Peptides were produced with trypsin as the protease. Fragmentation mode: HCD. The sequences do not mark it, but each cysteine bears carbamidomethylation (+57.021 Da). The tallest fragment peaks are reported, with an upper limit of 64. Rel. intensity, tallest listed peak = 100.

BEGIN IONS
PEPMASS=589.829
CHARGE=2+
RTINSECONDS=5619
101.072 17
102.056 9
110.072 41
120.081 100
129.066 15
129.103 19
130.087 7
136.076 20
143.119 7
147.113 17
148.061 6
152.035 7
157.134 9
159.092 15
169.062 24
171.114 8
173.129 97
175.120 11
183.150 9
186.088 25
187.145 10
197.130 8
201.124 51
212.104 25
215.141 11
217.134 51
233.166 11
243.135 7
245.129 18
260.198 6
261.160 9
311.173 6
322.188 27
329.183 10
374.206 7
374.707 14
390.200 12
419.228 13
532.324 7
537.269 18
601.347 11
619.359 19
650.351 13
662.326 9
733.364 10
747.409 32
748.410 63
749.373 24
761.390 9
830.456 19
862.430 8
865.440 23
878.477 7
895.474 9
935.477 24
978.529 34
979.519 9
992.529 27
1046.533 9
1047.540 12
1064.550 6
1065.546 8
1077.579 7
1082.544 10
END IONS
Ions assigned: 147.11 y1, 390.20 y3, 537.27 y4, 650.35 y5, 865.44 y7, 978.53 y8, 201.12 b2, 129.10 y1-H2O, 130.09 y1-NH3, 761.39 y6-NH3, 173.13 a2, 311.17 internal LSQ-H2O, 329.18 internal LSQ, 101.07 imm(Q), 102.06 imm(E), 120.08 imm(F)
Matches:
1. TVLSQIFNEK: 0.90
Formula: C53H87N13O17 | Calculated monoisotopic mass: 1177.6343 Da | Intensity explained: 37% | Bonds covered: 6 of 9 | Neutral mass: 1177.643 Da | Stretches of unproven order: T1-V2, S4-Q5, N8-E9